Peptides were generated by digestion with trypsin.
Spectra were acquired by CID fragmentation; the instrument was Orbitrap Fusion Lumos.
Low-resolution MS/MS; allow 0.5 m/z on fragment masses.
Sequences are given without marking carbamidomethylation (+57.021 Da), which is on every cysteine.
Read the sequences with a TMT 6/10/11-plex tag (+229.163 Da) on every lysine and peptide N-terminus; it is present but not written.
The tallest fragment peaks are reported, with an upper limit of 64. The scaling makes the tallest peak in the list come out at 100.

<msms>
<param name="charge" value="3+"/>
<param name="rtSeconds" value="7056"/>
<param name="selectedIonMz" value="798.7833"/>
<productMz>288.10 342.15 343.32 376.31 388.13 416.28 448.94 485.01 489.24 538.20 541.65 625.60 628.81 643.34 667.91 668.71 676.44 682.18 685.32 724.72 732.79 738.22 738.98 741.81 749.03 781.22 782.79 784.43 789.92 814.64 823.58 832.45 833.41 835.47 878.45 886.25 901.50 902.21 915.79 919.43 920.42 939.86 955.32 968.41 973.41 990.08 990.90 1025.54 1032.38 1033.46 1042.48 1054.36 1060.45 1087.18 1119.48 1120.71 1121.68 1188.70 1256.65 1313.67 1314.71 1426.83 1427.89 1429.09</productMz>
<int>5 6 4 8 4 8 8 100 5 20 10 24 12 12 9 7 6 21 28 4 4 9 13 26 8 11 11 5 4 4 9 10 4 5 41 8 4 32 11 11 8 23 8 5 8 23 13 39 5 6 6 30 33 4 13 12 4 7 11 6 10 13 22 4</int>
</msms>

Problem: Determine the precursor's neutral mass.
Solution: 2393.328 Da, from (m/z − 1.00728) × 3.

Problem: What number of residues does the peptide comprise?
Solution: 19 amino acid residues.

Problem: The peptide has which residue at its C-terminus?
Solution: Arginine [R].

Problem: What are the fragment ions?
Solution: 288.10 = y2 +LR, 832.45 = y6, 919.43 = y7 +S, 1032.38 = y8 +I, 1313.67 = y11 +PAI, 1426.83 = y12 +L, 416.28 = b2 +GE, 685.32 = b4 +LR, 968.41 = b7 +PAD, 485.01 = b7++, 541.65 = b8++ +L, 625.60 = b10++ +PA, 682.18 = b11++ +I, 1054.36 = b17++, 901.50 = y7-H2O, 835.47 = b6-H2O, 823.58 = b14-H2O++, 388.13 = a2, 833.41 = y6 M+1, 920.42 = y7 M+1

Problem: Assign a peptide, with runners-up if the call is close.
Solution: GELRPADLPAIISTWQELR (almost certain)

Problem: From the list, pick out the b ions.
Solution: b2, b4, b7, b8, b10, b11 and b17.